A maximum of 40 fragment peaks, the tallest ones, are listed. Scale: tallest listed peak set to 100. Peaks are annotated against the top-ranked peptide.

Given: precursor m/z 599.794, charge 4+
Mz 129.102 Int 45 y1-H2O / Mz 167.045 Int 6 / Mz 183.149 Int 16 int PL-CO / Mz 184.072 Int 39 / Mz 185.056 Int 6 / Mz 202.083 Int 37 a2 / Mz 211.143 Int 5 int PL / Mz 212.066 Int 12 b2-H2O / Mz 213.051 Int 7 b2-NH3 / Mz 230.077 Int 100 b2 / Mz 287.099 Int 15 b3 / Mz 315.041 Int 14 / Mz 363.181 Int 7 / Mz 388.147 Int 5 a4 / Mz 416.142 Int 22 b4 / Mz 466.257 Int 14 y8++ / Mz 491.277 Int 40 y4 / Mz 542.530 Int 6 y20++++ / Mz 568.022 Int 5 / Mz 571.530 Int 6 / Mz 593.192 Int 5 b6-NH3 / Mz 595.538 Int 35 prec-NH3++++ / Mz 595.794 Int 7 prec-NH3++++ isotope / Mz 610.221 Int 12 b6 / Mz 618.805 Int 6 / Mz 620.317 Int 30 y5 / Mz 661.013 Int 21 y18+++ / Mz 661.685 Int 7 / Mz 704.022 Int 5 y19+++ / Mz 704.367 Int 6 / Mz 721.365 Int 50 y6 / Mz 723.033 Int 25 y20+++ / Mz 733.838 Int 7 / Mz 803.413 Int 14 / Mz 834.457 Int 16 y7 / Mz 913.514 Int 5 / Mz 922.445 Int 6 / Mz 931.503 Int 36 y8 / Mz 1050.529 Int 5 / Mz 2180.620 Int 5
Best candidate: NDGEGHARPQSGMKPLTEGMRK
Confidence: high, 90%
PTMs: none | Monoisotopic mass: 2395.1485 Da | Matched intensity: 80% | Bond coverage: 9 of 21 | Source protein: Diphthine methyltransferase (DPH7, Q9BTV6) | Position in protein: 384-405

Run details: Sample species: Homo sapiens. MS2 fragmentation method: HCD.